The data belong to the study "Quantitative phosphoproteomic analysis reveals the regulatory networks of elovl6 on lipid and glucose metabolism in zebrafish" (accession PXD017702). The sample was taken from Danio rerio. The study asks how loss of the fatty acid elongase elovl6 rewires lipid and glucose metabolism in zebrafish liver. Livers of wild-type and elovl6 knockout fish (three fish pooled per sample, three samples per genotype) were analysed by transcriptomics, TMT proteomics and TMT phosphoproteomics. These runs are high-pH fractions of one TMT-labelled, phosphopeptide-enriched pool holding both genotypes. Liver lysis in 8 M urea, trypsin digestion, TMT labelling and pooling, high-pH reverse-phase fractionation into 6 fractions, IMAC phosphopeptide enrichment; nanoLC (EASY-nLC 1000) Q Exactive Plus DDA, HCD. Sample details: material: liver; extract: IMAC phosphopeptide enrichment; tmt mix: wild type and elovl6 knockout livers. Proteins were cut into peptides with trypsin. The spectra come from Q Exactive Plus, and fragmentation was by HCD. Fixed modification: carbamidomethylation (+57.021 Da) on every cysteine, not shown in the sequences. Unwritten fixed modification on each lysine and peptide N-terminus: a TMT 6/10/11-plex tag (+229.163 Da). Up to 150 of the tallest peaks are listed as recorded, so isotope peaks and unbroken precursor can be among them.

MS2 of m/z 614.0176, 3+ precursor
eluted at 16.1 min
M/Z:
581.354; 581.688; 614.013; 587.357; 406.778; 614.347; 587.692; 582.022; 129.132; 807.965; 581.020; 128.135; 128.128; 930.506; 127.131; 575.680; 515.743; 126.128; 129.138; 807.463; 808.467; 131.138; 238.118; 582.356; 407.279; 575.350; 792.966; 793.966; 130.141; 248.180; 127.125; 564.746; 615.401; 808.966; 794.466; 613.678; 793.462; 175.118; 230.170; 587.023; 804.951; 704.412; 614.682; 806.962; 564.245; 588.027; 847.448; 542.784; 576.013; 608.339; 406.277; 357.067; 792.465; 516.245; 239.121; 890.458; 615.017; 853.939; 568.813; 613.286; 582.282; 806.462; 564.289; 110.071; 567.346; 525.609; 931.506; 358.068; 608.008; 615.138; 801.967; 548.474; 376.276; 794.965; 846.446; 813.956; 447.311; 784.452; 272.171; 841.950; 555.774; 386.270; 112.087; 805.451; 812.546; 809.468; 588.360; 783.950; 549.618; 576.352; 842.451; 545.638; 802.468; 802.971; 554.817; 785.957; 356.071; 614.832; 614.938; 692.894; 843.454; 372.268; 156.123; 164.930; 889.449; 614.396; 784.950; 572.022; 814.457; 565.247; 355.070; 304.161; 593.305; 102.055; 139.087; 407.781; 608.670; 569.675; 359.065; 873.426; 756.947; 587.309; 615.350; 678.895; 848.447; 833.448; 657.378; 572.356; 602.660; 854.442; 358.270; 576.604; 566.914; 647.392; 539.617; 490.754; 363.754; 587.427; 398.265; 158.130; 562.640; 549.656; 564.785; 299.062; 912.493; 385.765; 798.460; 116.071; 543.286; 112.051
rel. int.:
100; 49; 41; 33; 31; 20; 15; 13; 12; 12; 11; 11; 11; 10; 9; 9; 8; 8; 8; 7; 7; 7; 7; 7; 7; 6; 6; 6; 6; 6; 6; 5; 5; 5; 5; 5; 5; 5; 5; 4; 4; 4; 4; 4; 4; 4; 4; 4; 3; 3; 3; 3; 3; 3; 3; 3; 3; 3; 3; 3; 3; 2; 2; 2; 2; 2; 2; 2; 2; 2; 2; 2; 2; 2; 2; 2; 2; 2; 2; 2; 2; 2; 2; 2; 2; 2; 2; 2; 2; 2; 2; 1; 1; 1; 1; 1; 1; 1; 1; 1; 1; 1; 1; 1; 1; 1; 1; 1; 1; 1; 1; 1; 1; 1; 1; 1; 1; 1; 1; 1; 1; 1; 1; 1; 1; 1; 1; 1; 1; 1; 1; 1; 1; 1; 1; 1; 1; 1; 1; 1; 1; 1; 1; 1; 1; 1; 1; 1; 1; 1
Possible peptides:
1. RKS(ph)PEGAEAK (secure, 99%)
Calculated monoisotopic mass: 1839.0224 Da
Precursor error: +4.7 ppm
Share of listed intensity explained: 55%
Backbone bonds with an ion: 8 of 9
Source protein: High mobility group nucleosome-binding domain-containing protein 3 (hmgn3, E9QH74)
Residues: 4-13
Protein's organism: Danio rerio
Ion assignments: E immonium at 102.06 | R-NH3 immonium at 112.09 | tag reporter at 126.13 | tag reporter at 127.13 | tag reporter at 127.13 | tag reporter at 128.13 | tag reporter at 128.14 | tag reporter at 129.13 | tag reporter at 129.14 | tag reporter at 130.14 | tag reporter at 131.14 | tag ion at 230.17 | b2-NH3++ at 363.75 | b2++ at 372.27 | y1+ at 376.28 | b1+ at 386.27 | b3-H3PO4++ at 406.78 | b3-H3PO4++ isotope at 407.28 | b3-H3PO4++ 2nd isotope at 407.78 | y2+ at 447.31 | b5++ at 568.81 | p-H3PO4+++ at 581.35 | p-H3PO4+++ isotope at 581.69 | p-H3PO4+++ 2nd isotope at 582.02 | p-H3PO4+++ 3rd isotope at 582.36 | p-H2O+++ at 608.01 | p-NH3+++ at 608.34 | p-NH3+++ isotope at 608.67 | p+++ at 614.01 | p+++ isotope at 614.35 | p+++ 2nd isotope at 614.68 | p+++ 3rd isotope at 615.02 | y4+ at 647.39 | y9-H3PO4++ at 678.90 | y5+ at 704.41 | b3-H3PO4+ at 812.55 | y6+ at 833.45 | y7-H2O+ at 912.49 | y7+ at 930.51 | y7+ isotope at 931.51